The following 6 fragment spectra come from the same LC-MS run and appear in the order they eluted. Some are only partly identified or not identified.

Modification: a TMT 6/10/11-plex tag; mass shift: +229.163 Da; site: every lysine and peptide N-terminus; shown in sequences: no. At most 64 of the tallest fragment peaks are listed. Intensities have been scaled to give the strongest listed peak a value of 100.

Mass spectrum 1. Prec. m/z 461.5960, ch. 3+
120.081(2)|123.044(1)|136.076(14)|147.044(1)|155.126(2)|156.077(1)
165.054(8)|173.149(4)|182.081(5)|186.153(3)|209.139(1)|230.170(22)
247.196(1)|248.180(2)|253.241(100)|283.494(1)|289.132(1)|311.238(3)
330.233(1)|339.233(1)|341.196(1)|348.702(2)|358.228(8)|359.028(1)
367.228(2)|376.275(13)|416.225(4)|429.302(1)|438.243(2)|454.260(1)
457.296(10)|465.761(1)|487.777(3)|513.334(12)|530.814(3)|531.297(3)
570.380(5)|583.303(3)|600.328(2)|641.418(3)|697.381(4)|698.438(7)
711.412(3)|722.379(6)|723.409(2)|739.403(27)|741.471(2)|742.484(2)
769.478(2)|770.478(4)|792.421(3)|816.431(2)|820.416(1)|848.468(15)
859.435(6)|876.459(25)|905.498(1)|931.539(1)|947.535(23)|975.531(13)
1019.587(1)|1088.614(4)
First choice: unknown

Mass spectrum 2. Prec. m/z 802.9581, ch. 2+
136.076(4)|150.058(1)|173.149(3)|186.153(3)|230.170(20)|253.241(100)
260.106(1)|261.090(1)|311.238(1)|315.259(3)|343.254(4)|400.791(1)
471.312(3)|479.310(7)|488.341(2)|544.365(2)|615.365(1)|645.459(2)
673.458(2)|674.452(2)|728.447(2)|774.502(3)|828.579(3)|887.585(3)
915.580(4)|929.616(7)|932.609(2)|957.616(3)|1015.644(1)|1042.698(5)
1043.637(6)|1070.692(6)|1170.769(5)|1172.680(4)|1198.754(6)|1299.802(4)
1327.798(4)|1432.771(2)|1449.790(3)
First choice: no reliable match

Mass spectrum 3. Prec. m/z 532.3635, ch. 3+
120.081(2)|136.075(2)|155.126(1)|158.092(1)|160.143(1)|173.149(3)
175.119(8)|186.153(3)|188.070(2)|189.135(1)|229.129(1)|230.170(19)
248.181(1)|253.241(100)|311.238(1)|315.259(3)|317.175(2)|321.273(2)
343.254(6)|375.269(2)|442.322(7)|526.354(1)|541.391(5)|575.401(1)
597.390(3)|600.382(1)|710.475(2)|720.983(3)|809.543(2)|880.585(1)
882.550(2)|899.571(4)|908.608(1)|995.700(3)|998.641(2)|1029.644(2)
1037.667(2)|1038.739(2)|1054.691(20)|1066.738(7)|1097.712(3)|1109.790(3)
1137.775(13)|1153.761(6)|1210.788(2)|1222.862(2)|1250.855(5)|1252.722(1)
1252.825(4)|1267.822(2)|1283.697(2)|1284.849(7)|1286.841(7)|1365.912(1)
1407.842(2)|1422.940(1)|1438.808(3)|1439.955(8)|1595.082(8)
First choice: IVVPKAAIVAR (secure)
Precursor error: -0.8 ppm
Backbone bonds with an ion: 8 of 10
Assignments: 175.119 (y1) | 600.382 (y6) | 1054.691 (y8) | 1153.761 (y9) | 1252.825 (y10) | 343.254 (b1) | 442.322 (b2) | 541.391 (b3) | 995.700 (b5) | 1066.738 (b6) | 1137.775 (b7) | 1250.855 (b8) | 158.092 (y1-NH3) | 229.129 (y2-NH3) | 1037.667 (y8-NH3) | 315.259 (a1) | 1038.739 (a6) | 1222.862 (a8) | 526.354 (prec-H2O 3+) | 1595.082 (prec) | 597.390 (int. PKAA) | 710.475 (int. PKAAI) | 809.543 (int. PKAAIV) | 230.170 (tag ion)

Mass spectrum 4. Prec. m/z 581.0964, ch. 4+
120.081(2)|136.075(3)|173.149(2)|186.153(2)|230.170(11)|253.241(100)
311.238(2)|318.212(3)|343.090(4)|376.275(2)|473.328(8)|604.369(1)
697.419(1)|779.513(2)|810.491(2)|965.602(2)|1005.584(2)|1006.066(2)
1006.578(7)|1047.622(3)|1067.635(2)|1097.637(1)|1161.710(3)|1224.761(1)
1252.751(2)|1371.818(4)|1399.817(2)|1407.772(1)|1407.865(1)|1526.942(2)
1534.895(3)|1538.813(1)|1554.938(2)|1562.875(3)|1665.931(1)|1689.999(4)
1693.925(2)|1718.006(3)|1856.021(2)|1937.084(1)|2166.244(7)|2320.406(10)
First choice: GKYWGKFYMPK (probable)
Precursor error: -0.5 ppm
Backbone bonds with an ion: 5 of 10
Assignments: 376.275 (y1) | 473.328 (y2) | 604.369 (y3) | 1407.865 (b6) | 1554.938 (b7) | 1718.006 (b8) | 779.513 (a3) | 1526.942 (a7) | 1689.999 (a8) | 120.081 (imm(F)) | 136.075 (imm(Y)) | 230.170 (tag ion)

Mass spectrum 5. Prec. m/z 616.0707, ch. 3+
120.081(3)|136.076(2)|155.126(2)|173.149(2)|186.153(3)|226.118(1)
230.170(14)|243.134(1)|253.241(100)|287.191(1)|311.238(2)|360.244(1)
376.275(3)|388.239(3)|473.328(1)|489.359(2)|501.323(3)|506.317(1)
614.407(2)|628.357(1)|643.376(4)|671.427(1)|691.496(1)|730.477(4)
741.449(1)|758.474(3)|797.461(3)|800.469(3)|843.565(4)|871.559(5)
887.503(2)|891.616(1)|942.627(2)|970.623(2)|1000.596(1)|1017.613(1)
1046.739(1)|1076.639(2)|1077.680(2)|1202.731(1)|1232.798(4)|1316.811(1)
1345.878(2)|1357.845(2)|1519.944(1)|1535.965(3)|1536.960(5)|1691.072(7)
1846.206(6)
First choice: GTLLGESLKLK (probable)
Precursor error: -0.3 ppm
Backbone bonds with an ion: 10 of 10
Assignments: 376.275 (y1) | 489.359 (y2) | 1046.739 (y5) | 1232.798 (y7) | 1345.878 (y8) | 287.191 (b1) | 388.239 (b2) | 501.323 (b3) | 614.407 (b4) | 671.427 (b5) | 800.469 (b6) | 887.503 (b7) | 1000.596 (b8) | 1357.845 (b9) | 360.244 (a2) | 473.328 (a3) | 1846.206 (prec) | 230.170 (tag ion)

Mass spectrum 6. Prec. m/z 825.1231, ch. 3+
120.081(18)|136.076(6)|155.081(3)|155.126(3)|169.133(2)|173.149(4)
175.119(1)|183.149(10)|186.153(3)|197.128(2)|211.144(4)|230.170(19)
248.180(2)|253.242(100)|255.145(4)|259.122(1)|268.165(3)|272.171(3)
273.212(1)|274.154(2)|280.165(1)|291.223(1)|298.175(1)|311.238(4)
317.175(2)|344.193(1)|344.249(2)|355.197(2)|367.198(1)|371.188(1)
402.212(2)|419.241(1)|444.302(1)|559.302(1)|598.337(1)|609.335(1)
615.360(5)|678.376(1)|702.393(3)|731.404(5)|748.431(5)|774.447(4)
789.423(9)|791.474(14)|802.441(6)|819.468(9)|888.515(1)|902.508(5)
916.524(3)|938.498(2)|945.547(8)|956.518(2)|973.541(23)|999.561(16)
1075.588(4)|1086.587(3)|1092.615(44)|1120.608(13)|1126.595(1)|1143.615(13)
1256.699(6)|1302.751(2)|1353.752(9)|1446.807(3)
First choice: RTFGGAPGFPLGSPLSSPVFPR (secure)
Precursor error: -0.2 ppm
Backbone bonds with an ion: 16 of 21
Assignments: 175.119 (y1) | 272.171 (y2) | 419.241 (y3) | 615.360 (y5) | 702.393 (y6) | 789.423 (y7) | 902.508 (y8) | 999.561 (y9) | 1086.587 (y10) | 1143.615 (y11) | 1256.699 (y12) | 1353.752 (y13) | 748.431 (b5) | 819.468 (b6) | 916.524 (b7) | 973.541 (b8) | 1120.608 (b9) | 609.335 (b10 2+) | 255.145 (y2-NH3) | 402.212 (y3-NH3) | 598.337 (y5-NH3) | 1126.595 (y11-NH3) | 731.404 (b5-NH3) | 802.441 (b6-NH3) | 956.518 (b8-NH3) | 791.474 (a6) | 945.547 (a8) | 1092.615 (a9) | 155.081 (int. PG) | 169.133 (int. PV-CO) | 183.149 (int. PL-CO) | 197.128 (int. PV) | 211.144 (int. PL) | 268.165 (int. PLG) | 280.165 (int. SPL-H2O) | 298.175 (int. SPL) | 355.197 (int. PLGS) | 120.081 (imm(F)) | 230.170 (tag ion)

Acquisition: Species of origin: Homo sapiens. CHAPS lysis, W6/32 anti-HLA class I immunoprecipitation of MHC I peptides, TMT labeling (TMT6plex cell lines, TMT10plex tissues), C18 desalting; nanoLC C18 106-min gradient, Orbitrap Exploris 480 positive mode DDA top20. Experimental condition: material: colon tissue (tumor and matched normal adjacent tissue); clinical group: colorectal cancer patient; extract: MHC class I immunoprecipitation (W6/32); tmt channels: normal adjacent tissue (126) and tumor (127N). Proteins were digested with trypsin. Tandem mass spectra were obtained on Orbitrap Exploris 480.